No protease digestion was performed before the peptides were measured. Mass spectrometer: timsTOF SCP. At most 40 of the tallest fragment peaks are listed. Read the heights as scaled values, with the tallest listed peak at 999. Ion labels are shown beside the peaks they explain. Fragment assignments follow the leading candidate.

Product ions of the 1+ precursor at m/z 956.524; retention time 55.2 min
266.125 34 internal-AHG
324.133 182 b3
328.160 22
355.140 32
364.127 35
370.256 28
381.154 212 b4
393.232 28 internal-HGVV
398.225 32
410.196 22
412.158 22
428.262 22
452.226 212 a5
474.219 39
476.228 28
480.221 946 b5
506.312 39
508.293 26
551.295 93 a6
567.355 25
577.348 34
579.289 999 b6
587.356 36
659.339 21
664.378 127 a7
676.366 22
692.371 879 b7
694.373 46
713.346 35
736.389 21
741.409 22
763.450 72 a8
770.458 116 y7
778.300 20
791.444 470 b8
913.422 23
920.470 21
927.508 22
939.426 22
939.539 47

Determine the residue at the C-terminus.
Phenylalanine (F)

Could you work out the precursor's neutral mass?
M = (m/z − 1.00728) × 1 = 955.517 Da.

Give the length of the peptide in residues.
9 amino acid residues.

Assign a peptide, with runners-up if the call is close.
DAHGVVIVF - secure

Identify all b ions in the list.
b3, b4, b5, b6, b7 and b8.